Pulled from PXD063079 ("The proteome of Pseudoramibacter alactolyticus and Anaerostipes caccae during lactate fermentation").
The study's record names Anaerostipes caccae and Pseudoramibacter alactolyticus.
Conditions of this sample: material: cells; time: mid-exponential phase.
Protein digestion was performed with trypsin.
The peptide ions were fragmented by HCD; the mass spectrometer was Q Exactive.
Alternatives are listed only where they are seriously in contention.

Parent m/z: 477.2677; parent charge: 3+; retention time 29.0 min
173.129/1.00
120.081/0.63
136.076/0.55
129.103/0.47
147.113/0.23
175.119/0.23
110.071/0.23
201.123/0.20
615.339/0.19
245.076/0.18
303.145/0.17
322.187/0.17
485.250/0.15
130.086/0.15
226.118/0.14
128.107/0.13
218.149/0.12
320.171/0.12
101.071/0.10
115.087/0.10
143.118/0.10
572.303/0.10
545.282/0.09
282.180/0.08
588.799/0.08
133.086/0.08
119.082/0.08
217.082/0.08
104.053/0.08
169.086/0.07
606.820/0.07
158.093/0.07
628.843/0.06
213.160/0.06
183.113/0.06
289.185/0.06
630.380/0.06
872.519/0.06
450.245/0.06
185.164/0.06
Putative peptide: SIDELNKELVAAK
Assignment confidence: high, 99%
Chemical formula: C62H108N16O22
Calculated mass: 1428.7824 Da
Precursor error: -0.8 ppm
Source protein: Large ribosomal subunit protein uL29 (rpmC, B0MGU5)
Taxon: Anaerostipes caccae
Stretches of unproven order: S1-I2, D3-L5, N6-K7, E8-V10
Matched peaks: 129.10 y1-H2O | 130.09 y1-NH3 | 147.11 y1 | 173.13 a2 | 183.11 b2-H2O | 201.12 b2 | 218.15 y2 | 289.19 y3 | 606.82 b11++ | 615.34 y11++ | 630.38 y6 | 872.52 y8